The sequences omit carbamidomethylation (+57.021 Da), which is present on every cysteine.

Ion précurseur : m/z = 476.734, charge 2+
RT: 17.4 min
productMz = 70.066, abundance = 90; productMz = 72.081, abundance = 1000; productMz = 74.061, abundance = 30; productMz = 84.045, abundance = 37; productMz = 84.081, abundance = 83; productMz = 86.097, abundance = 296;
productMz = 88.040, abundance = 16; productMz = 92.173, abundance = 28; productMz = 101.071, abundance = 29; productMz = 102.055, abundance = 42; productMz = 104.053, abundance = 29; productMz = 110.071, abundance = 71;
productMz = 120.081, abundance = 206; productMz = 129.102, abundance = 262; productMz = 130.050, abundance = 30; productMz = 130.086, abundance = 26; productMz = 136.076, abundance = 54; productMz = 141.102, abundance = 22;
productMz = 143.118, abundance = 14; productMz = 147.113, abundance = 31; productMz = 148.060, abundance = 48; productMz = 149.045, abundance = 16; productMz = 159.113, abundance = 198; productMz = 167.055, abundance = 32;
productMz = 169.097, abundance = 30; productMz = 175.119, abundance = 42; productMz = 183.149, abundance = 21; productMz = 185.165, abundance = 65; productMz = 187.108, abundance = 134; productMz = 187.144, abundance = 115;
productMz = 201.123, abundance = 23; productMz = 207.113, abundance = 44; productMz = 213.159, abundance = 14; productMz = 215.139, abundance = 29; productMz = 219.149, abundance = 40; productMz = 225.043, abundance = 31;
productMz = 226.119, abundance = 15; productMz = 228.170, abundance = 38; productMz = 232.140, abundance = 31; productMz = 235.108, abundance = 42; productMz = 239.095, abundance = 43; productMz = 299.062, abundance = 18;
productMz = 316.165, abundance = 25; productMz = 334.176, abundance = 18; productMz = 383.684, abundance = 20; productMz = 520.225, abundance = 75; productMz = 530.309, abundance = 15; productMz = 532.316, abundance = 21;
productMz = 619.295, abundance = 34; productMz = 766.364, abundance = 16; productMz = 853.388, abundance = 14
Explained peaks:
72.081: imm(V)
84.045: imm(E-H2O)
84.081: imm(K-NH3)
88.040: imm(D)
102.055: imm(E)
120.081: imm(F)
130.050: y1-H2O
148.060: y1
159.113: a2
169.097: b2-H2O
187.108: b2
207.113: int(SF-CO)
228.170: int(VK)
235.108: int(SF)
316.165: b3-H2O
334.176: b3
383.684: y6++
520.225: y4
619.295: y5
766.364: y6
853.388: y7
Top hit: VSFVKDEE - high, 99%
Chemical formula: C42H65N9O16; Protein match: Uncharacterized protein (VSAL_II0585, B6ERK6); Protein positions: 74-81; Species: Aliivibrio salmonicida; Measured neutral mass: 951.453 Da; Order taken from the database: K5-E7

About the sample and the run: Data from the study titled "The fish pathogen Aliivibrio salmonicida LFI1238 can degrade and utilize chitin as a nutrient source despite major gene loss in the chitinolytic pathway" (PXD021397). The sample was taken from Aliivibrio salmonicida LFI1238. Recorded for this sample: strain: LFI1238; medium: minimal medium with 1% beta-chitin as sole carbon source; time: mid-exponential phase. Cleavage enzyme: trypsin. Tandem mass spectra were obtained on Q Exactive by means of HCD fragmentation.